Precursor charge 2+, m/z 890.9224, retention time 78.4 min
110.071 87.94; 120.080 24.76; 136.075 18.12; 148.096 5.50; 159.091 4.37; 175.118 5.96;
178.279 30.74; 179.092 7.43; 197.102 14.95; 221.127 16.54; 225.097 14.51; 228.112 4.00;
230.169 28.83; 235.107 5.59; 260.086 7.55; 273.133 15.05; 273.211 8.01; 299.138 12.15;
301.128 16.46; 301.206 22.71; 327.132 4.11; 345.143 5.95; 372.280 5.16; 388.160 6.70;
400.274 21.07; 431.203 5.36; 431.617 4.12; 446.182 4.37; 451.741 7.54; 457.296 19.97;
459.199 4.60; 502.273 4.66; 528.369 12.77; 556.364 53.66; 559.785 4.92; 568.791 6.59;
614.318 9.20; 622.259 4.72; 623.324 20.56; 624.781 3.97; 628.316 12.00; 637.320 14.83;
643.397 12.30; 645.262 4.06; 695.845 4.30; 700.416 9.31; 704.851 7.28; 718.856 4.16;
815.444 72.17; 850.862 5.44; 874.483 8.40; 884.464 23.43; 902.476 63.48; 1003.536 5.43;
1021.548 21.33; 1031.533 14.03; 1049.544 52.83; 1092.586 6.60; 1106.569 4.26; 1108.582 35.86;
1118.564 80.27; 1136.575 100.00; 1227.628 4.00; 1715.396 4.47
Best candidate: [TMT6plex]-AVGVSGDSFSHYYY (almost certain, 99%)
Molecular formula: C80[13C]4H114N17[15N]O25
Theoretical neutral mass: 1779.8307 Da
Precursor mass error: -0.3 ppm
Explained intensity: 82%
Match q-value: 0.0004
Neutral mass: 1779.830 Da
Residues the ladder does not order: none
Peak identities:
ion	m/z
imm(H)	110.071
imm(F)	120.080
imm(Y)	136.075
internal-SH-CO	197.102
internal-SH	225.097
tag ion	230.169
internal-SF	235.107
internal-SGD	260.086
internal-HY-CO	273.133
a1	273.211
internal-HY	301.128
b1	301.206
y2-H2O	327.132
y2	345.143
a2	372.280
internal-SHY	388.160
b2	400.274
b3	457.296
internal-SFSH	459.199
a4	528.369
b4	556.364
b11-H2O++	628.316
b11++	637.320
b5	643.397
y4	645.262
b6	700.416
b12++	718.856
b7	815.444
a8	874.483
b8-H2O	884.464
b8	902.476
a9	1021.548
b9-H2O	1031.533
b9	1049.544
a10	1108.582
b10-H2O	1118.564
b10	1136.575

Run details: Species in the dataset: Canis lupus familiaris and Angiostrongylus vasorum. The enzyme used for digestion was trypsin. Instrument and fragmentation method: Orbitrap Fusion Lumos, HCD.